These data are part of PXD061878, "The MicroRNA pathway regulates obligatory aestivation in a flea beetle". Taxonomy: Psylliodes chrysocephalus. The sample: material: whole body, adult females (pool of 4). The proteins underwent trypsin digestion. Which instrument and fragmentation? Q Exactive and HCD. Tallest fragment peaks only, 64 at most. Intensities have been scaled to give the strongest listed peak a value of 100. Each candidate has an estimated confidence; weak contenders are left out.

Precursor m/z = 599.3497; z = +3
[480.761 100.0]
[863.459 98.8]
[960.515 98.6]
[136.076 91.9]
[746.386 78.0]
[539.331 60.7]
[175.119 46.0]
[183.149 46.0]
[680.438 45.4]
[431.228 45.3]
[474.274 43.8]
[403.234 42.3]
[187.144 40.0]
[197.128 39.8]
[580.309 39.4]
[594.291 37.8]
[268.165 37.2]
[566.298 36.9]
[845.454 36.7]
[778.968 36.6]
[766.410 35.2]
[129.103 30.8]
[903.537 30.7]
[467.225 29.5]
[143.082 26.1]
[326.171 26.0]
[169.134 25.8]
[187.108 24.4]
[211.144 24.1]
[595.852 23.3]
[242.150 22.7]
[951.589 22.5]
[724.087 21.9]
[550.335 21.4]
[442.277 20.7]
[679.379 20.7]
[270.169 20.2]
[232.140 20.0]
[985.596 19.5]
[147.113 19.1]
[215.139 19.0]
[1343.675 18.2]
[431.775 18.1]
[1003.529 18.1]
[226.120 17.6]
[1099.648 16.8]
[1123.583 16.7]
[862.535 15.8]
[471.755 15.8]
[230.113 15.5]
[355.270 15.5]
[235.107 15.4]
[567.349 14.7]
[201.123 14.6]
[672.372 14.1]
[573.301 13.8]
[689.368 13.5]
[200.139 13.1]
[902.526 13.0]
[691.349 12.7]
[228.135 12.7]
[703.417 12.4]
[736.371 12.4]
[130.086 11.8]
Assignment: KILPDILSAVGNTPMVK
How sure: firm
Monoisotopic mass: 1795.0277 Da
Matched intensity: 21%
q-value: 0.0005
Source protein: cystathionine beta-synthase (PSYICH_LOCUS253, A0A9P0G437)
Residues: 46-62
Species: Psylliodes chrysocephalus
Neutral mass: 1795.027 Da
Interpreted peaks: 129.103 -> y1-H2O, 130.086 -> y1-NH3, 147.113 -> y1, 169.134 -> b3-H2O 2+, 355.270 -> b3, 431.775 -> b8-H2O 2+, 474.274 -> y4, 567.349 -> b5, 680.438 -> b6, 689.368 -> y6, 746.386 -> y7, 845.454 -> y8, 862.535 -> b8-H2O, 951.589 -> b9, 1003.529 -> y10